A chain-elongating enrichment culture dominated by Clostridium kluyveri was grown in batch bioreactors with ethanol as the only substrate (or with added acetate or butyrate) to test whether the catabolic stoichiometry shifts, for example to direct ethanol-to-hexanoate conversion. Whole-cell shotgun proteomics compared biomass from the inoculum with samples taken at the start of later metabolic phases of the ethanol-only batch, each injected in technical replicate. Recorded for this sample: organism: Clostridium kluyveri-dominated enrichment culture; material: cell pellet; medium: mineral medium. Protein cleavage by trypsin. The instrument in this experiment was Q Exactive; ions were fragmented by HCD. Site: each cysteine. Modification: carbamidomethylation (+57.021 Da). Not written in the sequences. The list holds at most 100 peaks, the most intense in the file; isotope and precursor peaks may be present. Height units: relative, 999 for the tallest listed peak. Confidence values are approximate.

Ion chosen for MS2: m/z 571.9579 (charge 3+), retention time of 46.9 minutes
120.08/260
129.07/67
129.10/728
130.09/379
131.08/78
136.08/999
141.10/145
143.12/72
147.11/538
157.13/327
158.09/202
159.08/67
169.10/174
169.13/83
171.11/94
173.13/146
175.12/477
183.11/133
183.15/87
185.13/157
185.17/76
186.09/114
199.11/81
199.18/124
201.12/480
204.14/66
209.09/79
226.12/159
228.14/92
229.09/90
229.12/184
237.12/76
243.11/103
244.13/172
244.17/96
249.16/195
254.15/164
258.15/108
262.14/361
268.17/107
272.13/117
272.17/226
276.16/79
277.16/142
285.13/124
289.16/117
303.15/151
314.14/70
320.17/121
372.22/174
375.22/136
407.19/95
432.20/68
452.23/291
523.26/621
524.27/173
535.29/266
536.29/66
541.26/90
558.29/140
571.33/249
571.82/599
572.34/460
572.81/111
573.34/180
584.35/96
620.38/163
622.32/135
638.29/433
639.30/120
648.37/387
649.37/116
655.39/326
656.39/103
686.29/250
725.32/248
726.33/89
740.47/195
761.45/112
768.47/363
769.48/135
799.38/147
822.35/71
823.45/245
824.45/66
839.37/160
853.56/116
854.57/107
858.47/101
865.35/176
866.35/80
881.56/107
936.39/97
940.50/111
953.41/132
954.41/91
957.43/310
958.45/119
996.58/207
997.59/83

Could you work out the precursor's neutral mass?
Using (m/z − 1.00728) × 3, the mass is 1712.852 Da.

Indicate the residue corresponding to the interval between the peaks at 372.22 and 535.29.
Observed 163.07, residue mass 163.06, matched to tyrosine (Y).

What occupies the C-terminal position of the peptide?
Arginine (R).

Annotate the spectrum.
| m/z | ion |
|---|---|
| 175.12 | y(1)+ +R |
| 289.16 | y(2)+ +N |
| 452.23 | y(3)+ +Y |
| 523.26 | y(4)+ +A |
| 262.14 | y(4)++ |
| 638.29 | y(5)+ +D |
| 725.32 | y(6)+ +S |
| 839.37 | y(7)+ +N |
| 953.41 | y(8)+ +N |
| 372.22 | b(4)+ |
| 535.29 | b(5)+ +Y |
| 648.37 | b(6)+ +I |
| 158.09 | y(1)-NH3+ |
| 272.13 | y(2)-NH3+ |
| 822.35 | y(7)-NH3+ |
| 936.39 | y(8)-NH3+ |
| 199.11 | b(2)-NH3+ |
| 858.47 | b(8)-NH3+ |
| 620.38 | a(6)+ |
| 226.12 | int. SGV-H2O |
| 244.13 | int. SGV |
| 407.19 | int. SGVY |
| 136.08 | imm Y |
| 524.27 | y(4)+ M+1 |
| 536.29 | b(5)+ M+1 |
| 639.30 | y(5)+ M+1 |
| 649.37 | b(6)+ M+1 |
| 726.33 | y(6)+ M+1 |
| 954.41 | y(8)+ M+1 |

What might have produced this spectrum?
KSGVYILNNSDAYNR, probability 0.99

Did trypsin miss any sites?
n = 1; after K1.

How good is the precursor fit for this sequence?
Referenced to the computed m/z of 571.9567, the error is +2.1 ppm.

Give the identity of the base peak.
The peak at m/z 136.08 is the ion imm Y, which here means the immonium ion of tyrosine.

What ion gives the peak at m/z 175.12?
The ion at m/z 175.12 is y(1)+, corresponding to the last residue (R), charge 1+.